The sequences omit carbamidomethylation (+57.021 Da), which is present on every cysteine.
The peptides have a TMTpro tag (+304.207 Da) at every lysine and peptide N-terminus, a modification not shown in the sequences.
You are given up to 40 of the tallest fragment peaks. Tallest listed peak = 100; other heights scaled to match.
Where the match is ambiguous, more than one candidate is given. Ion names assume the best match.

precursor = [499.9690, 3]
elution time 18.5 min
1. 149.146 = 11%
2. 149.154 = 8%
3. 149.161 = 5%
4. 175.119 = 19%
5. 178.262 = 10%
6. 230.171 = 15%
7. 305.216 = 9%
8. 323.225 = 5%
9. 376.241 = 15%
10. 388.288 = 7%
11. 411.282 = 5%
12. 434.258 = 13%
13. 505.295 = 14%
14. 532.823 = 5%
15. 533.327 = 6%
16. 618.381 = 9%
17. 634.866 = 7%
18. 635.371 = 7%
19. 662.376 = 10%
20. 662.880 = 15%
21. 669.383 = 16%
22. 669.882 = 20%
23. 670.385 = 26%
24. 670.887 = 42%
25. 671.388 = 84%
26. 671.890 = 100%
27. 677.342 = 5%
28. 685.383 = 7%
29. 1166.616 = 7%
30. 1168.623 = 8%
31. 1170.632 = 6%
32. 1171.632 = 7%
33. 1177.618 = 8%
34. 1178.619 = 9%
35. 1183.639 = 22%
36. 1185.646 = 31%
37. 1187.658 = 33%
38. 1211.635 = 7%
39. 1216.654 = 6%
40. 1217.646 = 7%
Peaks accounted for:
175.12	y1+
376.24	y4++
532.82	y7++
434.26	b1+
505.30	b2+
618.38	b3+
305.22	whole tag
533.33	y7++ isotope
Candidate peptides:
  EAIEGSKR	90%
PTMs: only the fixed ones | Elemental formula: C52[13C]14H114N14[15N]4O20 | Precursor mass error: +2.9 ppm | Matched intensity: 14% | Bonds covered: 5 of 7 | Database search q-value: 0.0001 | Source protein: Laminin subunit alpha-2 (Lama2, Q60675) | Position in protein: 1815-1822 | Protein's organism: Mus musculus | Precursor neutral mass: 1496.885 Da | Residues the ladder does not order: G5-K7

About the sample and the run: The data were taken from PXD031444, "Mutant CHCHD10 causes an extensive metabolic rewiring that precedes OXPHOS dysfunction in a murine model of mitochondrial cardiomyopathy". The origin of the sample is Mus musculus. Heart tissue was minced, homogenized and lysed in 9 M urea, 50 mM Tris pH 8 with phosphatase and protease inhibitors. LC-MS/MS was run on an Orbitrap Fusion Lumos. Sample conditions: material: heart. Proteins were cut into peptides with trypsin. Instrument: Orbitrap Fusion Lumos; fragmentation: HCD.